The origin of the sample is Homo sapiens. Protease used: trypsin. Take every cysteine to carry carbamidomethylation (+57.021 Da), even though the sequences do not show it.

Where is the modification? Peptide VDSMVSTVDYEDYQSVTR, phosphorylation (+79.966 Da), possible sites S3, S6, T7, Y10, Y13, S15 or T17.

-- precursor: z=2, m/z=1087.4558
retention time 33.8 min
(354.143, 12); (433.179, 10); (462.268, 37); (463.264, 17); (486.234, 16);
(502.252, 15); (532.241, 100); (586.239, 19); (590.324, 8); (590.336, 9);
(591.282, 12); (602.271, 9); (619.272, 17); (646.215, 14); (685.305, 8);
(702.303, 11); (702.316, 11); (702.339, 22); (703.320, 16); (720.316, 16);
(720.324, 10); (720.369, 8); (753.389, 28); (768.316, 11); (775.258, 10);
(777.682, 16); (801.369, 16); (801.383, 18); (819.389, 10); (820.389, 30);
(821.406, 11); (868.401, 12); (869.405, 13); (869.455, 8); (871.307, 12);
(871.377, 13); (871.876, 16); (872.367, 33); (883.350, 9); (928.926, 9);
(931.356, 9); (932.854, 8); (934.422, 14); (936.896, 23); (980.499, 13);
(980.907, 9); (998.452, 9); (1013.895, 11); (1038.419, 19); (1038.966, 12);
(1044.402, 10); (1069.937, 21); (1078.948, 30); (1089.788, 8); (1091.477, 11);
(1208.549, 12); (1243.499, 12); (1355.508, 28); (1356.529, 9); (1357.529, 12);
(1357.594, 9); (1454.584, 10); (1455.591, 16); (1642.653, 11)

For b7 at 720.324, b9 at 934.422 and y10 at 1355.508, Y10 gives a match and placement on T7 gives none. The observation of y6 at 753.389 and y7 at 868.401 is consistent with Y10 and inconsistent with Y13. It is Y10, and not S6, that fits b6 at 619.272, b9 at 934.422 and y10 at 1355.508. site: Y10 | peptide: VDSMVSTVDY[Phospho]EDYQSVTR.

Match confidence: 99%
Fragment matches: {"b4": 433.18, "y4": 462.27, "b5": 532.24, "y5": 590.32, "a6": 591.28, "b6": 619.27, "b7-H2O": 702.32, "b7": 720.32, "y6": 753.39, "b8-H2O": 801.38, "b8": 819.39, "y7": 868.40, "y14^2+": 871.38, "y14^2+ isotope": 871.88, "b9": 934.42, "y15^2+": 936.90, "parent-NH3^2+": 1078.95, "y10": 1355.51, "y11": 1454.58, "y11 isotope": 1455.59, "y13": 1642.65}